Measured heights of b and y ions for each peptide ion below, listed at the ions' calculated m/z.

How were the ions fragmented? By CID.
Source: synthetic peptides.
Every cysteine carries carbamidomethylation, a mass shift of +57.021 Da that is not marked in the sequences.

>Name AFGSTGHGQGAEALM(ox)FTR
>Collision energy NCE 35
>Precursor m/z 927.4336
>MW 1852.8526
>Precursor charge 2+
Product m/z  rel_int      Annotation
423.235      13           y3
506.250      13           y9 2+
570.270      13           y4
658.294      47           b7
667.320      20           y12 2+
683.354      13           y5
695.830      13           y13 2+
715.316      20           b8
746.354      20           y14 2+
754.392      33           y6
789.870      20           y15 2+
818.381      60           y16 2+
843.374      40           b9
883.434      20           y7
891.915      13           y17 2+
900.396      20           b10
954.471      13           y8
971.433      20           b11
1011.493     53           y9
1100.476     27           b12
1139.551     20           y10
1171.513     20           b13
1196.573     100          y11
1284.597     27           b14
1333.632     13           y12
1390.653     13           y13
1431.632     7            b15

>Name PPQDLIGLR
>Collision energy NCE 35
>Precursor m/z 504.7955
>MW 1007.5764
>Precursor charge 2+
Product m/z  rel_int      Annotation
175.119      3            y1
195.113      2            b2
323.171      2            b3
345.224      11           y3
407.743      2            y7 2+
438.198      13           b4
456.269      100          y8 2+
458.309      6            y4
551.282      2            b5
571.393      17           y5
664.366      4            b6
686.420      15           y6
814.478      10           y7
834.472      3            b8
911.531      15           y8

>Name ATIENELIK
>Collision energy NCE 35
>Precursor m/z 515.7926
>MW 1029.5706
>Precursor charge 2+
Product m/z  rel_int      Annotation
147.113      3            y1
173.092      15           b2
260.197      11           y2
286.176      3            b3
373.281      6            y3
415.219      12           b4
429.750      100          y7 2+
480.274      20           y8 2+
502.324      8            y4
529.262      2            b5
616.366      39           y5
658.304      3            b6
745.409      87           y6
771.388      10           b7
858.493      87           y7
884.472      23           b8

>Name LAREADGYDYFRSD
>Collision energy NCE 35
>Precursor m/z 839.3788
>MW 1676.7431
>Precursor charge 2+
Product m/z  rel_int      Annotation
341.230      2            b3
377.178      1            y3
470.272      2            b4
483.204      2            y7 2+
524.246      3            y4
541.309      4            b5
651.293      3            b11 2+
656.336      100          b6
669.268      3            y11 2+
687.310      59           y5
713.358      2            b7
729.344      17           b12 2+
747.318      2            y12 2+
772.860      21           b13 2+
782.837      12           y13 2+
802.337      8            y6
876.421      3            b8
991.448      56           b9
1022.421     92           y8
1137.448     3            y9
1154.511     5            b10
1208.485     4            y10
1301.580     3            b11
1337.528     3            y11

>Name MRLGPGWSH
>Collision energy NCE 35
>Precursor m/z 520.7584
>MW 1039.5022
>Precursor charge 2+
Product m/z  rel_int      Annotation
156.077      50           y1
229.631      2            b4 2+
243.109      34           y2
278.157      1            b5 2+
288.149      14           b2
292.135      2            y5 2+
320.646      1            y6 2+
399.708      13           b7 2+
401.233      8            b3
429.188      12           y3
443.224      11           b8 2+
455.238      10           y8 2+
458.254      15           b4
486.210      13           y4
555.307      3            b5
583.262      15           y5
612.329      16           b6
640.284      10           y6
753.368      21           y7
798.408      72           b7
885.440      100          b8

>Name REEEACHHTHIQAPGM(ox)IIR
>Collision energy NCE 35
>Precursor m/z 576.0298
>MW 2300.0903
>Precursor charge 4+
Product m/z  rel_int      Annotation
175.119      2            y1
201.147      1            y3 2+
274.665      1            y4 2+
288.203      1            y2
308.140      1            b5 2+
351.702      33           y6 2+
384.161      1            b9 3+
387.221      5            y7 2+
388.156      2            b6 2+
401.287      3            y3
415.194      5            b3
418.233      1            y11 3+
429.848      7            b10 3+
451.250      3            y8 2+
456.685      6            b7 2+
463.919      2            y12 3+
467.542      7            b11 3+
507.792      7            y9 2+
509.605      3            y13 3+
510.229      100          b12 3+
525.215      10           b8 2+
533.908      78           b13 3+
544.236      17           b4
548.323      11           y4
562.949      3            y14 3+
566.258      3            b14 3+
585.266      5            b15 3+
586.628      7            y15 3+
605.344      8            y5
615.273      4            b5
626.845      4            y11 2+
629.642      6            y16 3+
634.277      3            b16 3+
644.268      39           b10 2+
672.656      5            y17 3+
695.375      7            y12 2+
700.810      26           b11 2+
702.397      49           y6
709.667      7            b18 3+
715.670      2            y18 3+
763.904      6            y13 2+
764.839      15           b12 2+
773.434      21           y7
775.304      6            b6
800.358      36           b13 2+
877.395      1            b15 2+
901.492      6            y8
912.363      3            b7
950.912      1            b16 2+
1008.481     1            y17 2+